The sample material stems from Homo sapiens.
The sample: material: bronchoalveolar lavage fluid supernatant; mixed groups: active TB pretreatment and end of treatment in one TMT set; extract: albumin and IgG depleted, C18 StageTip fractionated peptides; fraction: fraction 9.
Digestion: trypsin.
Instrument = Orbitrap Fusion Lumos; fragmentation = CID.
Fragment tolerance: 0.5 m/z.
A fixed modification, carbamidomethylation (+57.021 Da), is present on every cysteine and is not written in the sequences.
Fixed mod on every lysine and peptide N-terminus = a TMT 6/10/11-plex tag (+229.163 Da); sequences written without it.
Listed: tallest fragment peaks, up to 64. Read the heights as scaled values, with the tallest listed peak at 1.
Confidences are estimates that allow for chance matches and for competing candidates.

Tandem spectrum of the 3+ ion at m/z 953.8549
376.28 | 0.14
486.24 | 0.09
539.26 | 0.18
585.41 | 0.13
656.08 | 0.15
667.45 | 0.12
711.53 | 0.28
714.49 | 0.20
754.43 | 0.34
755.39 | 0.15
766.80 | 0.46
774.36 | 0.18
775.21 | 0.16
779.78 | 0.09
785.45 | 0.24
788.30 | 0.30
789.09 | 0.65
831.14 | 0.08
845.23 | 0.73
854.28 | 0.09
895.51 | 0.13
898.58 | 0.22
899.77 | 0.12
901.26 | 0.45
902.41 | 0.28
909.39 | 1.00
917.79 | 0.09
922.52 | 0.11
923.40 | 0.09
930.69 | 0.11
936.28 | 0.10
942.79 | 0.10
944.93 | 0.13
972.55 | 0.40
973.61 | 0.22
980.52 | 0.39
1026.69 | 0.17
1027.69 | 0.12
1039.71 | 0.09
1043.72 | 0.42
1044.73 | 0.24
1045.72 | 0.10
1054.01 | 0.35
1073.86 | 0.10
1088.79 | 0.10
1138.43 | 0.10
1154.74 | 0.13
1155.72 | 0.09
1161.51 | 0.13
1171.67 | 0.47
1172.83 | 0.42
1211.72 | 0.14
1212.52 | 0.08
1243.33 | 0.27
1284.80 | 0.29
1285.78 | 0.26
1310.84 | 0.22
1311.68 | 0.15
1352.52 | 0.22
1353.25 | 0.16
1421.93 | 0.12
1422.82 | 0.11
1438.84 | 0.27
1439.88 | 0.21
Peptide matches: {"QQVEALQGQVQHLQAAFSQYK": 0.99}
PTMs: only the fixed ones | Theoretical neutral mass: 2858.5445 Da | Precursor error: -0.6 ppm | Intensity explained: 66% | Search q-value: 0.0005 | Precursor neutral mass: 2858.543 Da
Interpreted peaks:
* 376.28 = y1
* 486.24 = b2
* 539.26 = y2
* 585.41 = b3
* 656.08 = b10^2+
* 667.45 = y3
* 711.53 = y10^2+
* 714.49 = b4
* 754.43 = y4
* 755.39 = y4 iso1
* 785.45 = b5
* 845.23 = b13^2+
* 898.58 = b6
* 899.77 = b6 iso1
* 909.39 = b14^2+
* 917.79 = y14^2+
* 972.55 = y6
* 973.61 = y6 iso1
* 980.52 = b16^2+
* 1026.69 = b7
* 1027.69 = b7 iso1
* 1043.72 = y7
* 1044.73 = y7 iso1
* 1054.01 = b17^2+
* 1073.86 = y17^2+
* 1138.43 = y18^2+
* 1171.67 = y8
* 1172.83 = y8 iso1
* 1211.72 = b9
* 1212.52 = b9 iso1
* 1284.80 = y9
* 1285.78 = y9 iso1
* 1310.84 = b10
* 1311.68 = b10 iso1
* 1421.93 = y10
* 1422.82 = y10 iso1
* 1438.84 = b11
* 1439.88 = b11 iso1